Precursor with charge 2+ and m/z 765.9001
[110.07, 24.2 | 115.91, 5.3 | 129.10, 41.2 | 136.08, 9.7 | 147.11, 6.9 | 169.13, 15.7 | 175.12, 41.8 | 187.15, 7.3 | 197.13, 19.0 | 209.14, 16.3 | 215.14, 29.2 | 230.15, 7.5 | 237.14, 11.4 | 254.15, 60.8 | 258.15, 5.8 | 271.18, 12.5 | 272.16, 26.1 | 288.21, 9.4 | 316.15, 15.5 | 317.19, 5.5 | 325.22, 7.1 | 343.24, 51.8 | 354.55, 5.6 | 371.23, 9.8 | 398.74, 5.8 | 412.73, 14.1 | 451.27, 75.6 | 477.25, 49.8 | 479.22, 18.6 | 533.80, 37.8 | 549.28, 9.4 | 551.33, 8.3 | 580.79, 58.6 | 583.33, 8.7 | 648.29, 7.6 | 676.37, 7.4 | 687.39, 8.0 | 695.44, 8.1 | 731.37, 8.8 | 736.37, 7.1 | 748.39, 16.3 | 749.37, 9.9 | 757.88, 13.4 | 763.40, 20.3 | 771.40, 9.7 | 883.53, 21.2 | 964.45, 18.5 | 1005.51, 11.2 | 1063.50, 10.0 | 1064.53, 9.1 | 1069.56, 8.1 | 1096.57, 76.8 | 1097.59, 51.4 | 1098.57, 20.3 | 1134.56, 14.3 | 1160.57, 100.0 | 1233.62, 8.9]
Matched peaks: {"y1": 175.12, "y3": 317.19, "y8": 964.45, "y9": 1063.50, "y10": 1160.57, "y10^2": 580.79, "b2": 215.14, "b3": 272.16, "b4": 371.23, "y7-64": 771.40, "y10-64": 1096.57, "b2-18": 197.13, "b3-18": 254.15, "a2": 187.15, "a4": 343.24, "internal TGV": 258.15}
ID: LTGVPVEEM[Oxidation]LEAAR
Probability: 99%
Also possible: nothing close
Modified residues: oxidation on M9
Monoisotopic mass: 1529.7759 Da
Precursor error: +6.3 ppm
Intensity explained: 44%
Backbone bonds with an ion: 7 of 13
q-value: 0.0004
Species: Acididesulfobacillus acetoxydans
Neutral mass: 1529.786 Da

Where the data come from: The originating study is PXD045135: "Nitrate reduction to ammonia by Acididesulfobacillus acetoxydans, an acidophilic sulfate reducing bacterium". Species sampled: Acididesulfobacillus acetoxydans. The sample: strain: DSM 29876; material: cells; medium: anoxic basal medium with glycerol and yeast extract; time: mid-exponential phase; treatment: nitrate as electron acceptor (20 mM nitrate). Proteolysis: trypsin. Acquisition: HCD on Orbitrap Exploris 480.